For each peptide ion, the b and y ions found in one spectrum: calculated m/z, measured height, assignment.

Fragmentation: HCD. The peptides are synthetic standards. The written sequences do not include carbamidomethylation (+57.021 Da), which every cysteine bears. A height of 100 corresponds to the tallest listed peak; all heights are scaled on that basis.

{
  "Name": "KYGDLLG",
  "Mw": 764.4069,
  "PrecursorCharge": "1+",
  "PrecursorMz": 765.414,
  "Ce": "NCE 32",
  "mz": [189.123,292.166,302.207,349.187,464.214,577.298,637.319,690.382],
  "int": [12,21,4,31,100,92,10,80],
  "label": ["y2","b2","y3","b3","b4","b5","y6","b6"]
}

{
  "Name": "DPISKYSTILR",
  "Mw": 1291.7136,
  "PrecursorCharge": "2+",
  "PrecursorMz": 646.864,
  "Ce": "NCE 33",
  "mz": [175.119,213.087,288.203,326.171,401.287,413.203,440.766,484.282,502.335,540.824,589.351,704.361,752.430,880.525,967.557,1080.641],
  "int": [9,22,2,13,2,8,3,11,3,7,100,2,43,18,60,8],
  "label": ["y1","b2","y2","b3","y3","b4","y7(2+)","y8(2+)","y4","y9(2+)","y10(2+)","b6","y6","y7","y8","y9"]
}

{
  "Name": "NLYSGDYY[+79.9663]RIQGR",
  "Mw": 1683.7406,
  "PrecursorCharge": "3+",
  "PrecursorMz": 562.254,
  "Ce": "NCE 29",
  "mz": [175.119,228.134,232.140,360.199,391.198,518.242,575.756,604.266,647.782,729.314,785.856],
  "int": [1,11,2,2,5,12,3,17,58,100,3],
  "label": ["y1","b2","y2","y3","b3","y7(2+)","y8(2+)","y9(2+)","y10(2+)","y11(2+)","y12(2+)"]
}